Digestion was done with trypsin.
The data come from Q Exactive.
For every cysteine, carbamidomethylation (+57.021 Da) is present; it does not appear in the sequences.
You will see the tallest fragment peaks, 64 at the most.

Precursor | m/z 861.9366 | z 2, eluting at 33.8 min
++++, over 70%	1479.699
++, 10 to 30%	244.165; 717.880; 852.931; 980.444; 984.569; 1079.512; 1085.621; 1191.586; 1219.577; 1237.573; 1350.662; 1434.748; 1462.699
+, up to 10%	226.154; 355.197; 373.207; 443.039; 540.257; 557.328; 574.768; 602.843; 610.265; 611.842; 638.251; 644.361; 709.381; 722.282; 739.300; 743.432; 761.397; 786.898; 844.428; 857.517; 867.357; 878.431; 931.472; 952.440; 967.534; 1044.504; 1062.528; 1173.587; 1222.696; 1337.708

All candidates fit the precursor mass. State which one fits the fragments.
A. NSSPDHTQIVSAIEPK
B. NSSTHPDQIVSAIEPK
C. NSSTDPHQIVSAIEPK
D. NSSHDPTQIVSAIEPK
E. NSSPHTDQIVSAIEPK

A
Counting the matched b and y ions gives 21 for A, 17 for B, 17 for C, 19 for D and 18 for E.

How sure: almost certain, 99%
Marked peaks: 226.154 -> y2-H2O, 244.165 -> y2, 355.197 -> y3-H2O, 373.207 -> y3, 540.257 -> b10(2+), 557.328 -> y5, 574.768 -> b11-H2O(2+), 602.843 -> y11-H2O(2+), 611.842 -> y11(2+), 638.251 -> b6, 644.361 -> y6, 717.880 -> y13(2+), 739.300 -> b7, 743.432 -> y7, 761.397 -> y14(2+), 852.931 -> p-H2O(2+), 867.357 -> b8, 952.440 -> a9, 967.534 -> y9-NH3, 980.444 -> b9, 984.569 -> y9, 1079.512 -> b10, 1085.621 -> y10, 1219.577 -> b12-H2O, 1237.573 -> b12, 1337.708 -> y12, 1350.662 -> b13, 1434.748 -> y13, 1479.699 -> b14